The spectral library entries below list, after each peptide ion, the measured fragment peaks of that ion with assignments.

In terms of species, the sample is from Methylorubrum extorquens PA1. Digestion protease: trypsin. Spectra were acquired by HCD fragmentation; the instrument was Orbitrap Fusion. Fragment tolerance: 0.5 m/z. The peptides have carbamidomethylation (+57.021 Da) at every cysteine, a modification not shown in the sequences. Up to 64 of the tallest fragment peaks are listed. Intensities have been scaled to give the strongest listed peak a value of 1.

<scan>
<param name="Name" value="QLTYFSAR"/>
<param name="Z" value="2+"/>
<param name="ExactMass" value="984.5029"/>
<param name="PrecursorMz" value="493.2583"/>
<mz>484.45 480.30 744.51 196.14 333.20 643.45 475.60 136.03 214.21 197.08 224.17 745.46 237.09 443.26 326.15 175.04 481.36 225.21 644.40 627.45 129.10 325.18 242.11 463.34 462.42 283.12 281.16 471.37 700.48 158.06 143.17 726.50 246.17 308.25 265.12 485.34 322.25 420.23 229.11 857.67 489.34 120.12 444.27 470.50 626.53 331.27 343.38 543.48 488.45 199.11 240.38 298.11 169.14 219.18 746.37 461.37 215.13 141.06 388.25 280.31 472.26 704.40 137.11 284.01</mz>
<I>1.00 0.99 0.94 0.56 0.55 0.55 0.47 0.45 0.27 0.25 0.24 0.21 0.20 0.19 0.18 0.18 0.16 0.11 0.11 0.09 0.09 0.09 0.08 0.07 0.06 0.06 0.06 0.06 0.05 0.05 0.05 0.05 0.05 0.05 0.04 0.04 0.04 0.04 0.04 0.04 0.04 0.04 0.04 0.03 0.03 0.03 0.03 0.03 0.03 0.03 0.03 0.03 0.03 0.03 0.03 0.03 0.03 0.03 0.03 0.03 0.03 0.03 0.03 0.02</I>
<annotation>"precursor-H2O++" "y4" "y6" "" "y3" "y5" "" "imm. Y" "a2" "" "b2-H2O" "y6 isotope" "" "" "b3-NH3" "y1" "y4 isotope" "" "y5 isotope" "" "" "b3-H2O" "b2" "y4-NH3" "" "" "" "" "" "y1-NH3" "" "" "y2" "" "" "" "" "" "y2-NH3" "" "b4-NH3" "imm. F" "" "" "" "" "b3" "" "" "" "" "" "" "" "" "" "" "" "" "" "" "" "" ""</annotation>
</scan>
Estimated confidence: 0.99

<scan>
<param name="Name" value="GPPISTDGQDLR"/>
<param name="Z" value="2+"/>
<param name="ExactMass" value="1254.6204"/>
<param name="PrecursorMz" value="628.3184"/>
<mz>1101.70 126.99 155.08 891.57 288.35 252.11 606.79 588.39 337.36 620.16 365.13 599.95 703.39 619.23 1004.63 849.80 804.57 389.67 622.99 183.18 589.62 542.20 308.30 338.05 331.15 668.19 713.00 551.33 422.56 1102.73 1096.03 603.02 476.42 224.41 298.19 579.25 968.55 446.14 565.77 825.80 341.35 473.00 202.26 459.91 613.61 576.36 195.34 892.51 482.66 586.77 525.29 918.77 497.69 837.53 549.57 552.76 385.67 617.42 412.31 484.83 319.30 723.21 361.10 424.02</mz>
<I>1.00 0.81 0.75 0.51 0.43 0.35 0.35 0.34 0.28 0.28 0.26 0.24 0.21 0.21 0.20 0.20 0.18 0.17 0.15 0.13 0.13 0.13 0.12 0.11 0.10 0.10 0.09 0.09 0.09 0.09 0.09 0.09 0.09 0.09 0.08 0.08 0.08 0.08 0.08 0.08 0.08 0.08 0.08 0.08 0.07 0.07 0.07 0.07 0.07 0.07 0.06 0.06 0.06 0.06 0.06 0.06 0.06 0.06 0.06 0.06 0.06 0.06 0.06 0.06</I>
<annotation>"y10" "a2" "b2" "y8" "y2" "b3" "" "y5" "a4" "" "b4" "y11++" "y6" "precursor-H2O++" "y9" "" "y7" "" "" "" "" "" "" "" "" "b7" "" "y10++" "" "y10 isotope" "" "" "" "a3" "" "" "b10" "" "" "" "" "" "" "" "" "" "" "y8 isotope" "" "" "" "" "" "" "" "" "" "" "" "" "" "" "" ""</annotation>
</scan>
Estimated confidence: 0.99